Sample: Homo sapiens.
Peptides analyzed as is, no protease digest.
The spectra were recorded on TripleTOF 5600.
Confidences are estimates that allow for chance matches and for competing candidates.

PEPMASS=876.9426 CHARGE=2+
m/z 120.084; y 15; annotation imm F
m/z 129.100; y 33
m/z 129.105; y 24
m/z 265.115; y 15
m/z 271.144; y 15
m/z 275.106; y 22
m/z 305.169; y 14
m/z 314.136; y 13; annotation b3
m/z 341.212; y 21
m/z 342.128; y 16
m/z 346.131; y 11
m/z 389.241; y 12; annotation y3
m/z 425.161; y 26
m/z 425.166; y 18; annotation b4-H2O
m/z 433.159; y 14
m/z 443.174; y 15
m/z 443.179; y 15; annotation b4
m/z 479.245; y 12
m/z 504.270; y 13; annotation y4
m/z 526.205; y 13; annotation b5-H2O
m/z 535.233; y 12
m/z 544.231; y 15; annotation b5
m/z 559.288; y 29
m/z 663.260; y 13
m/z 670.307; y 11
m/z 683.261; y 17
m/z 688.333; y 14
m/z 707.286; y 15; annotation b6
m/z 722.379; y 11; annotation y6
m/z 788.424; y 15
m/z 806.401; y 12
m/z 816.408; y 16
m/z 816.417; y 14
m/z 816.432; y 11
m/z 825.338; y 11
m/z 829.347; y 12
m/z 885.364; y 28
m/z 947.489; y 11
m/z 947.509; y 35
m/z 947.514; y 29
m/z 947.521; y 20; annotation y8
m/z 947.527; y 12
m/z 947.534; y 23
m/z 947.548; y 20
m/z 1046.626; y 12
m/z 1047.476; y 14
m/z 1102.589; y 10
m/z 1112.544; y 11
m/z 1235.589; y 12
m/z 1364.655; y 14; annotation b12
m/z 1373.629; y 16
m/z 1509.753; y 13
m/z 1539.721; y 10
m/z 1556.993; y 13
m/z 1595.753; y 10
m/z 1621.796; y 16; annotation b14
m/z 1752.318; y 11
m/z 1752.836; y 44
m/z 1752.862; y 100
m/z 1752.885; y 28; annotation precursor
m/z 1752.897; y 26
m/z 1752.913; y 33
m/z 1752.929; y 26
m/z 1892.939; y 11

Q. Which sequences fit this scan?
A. TPDETYVPKAFDEKL (99%)

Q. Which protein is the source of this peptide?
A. Albumin (ALB, P02769, Bos taurus), residues 515 to 529.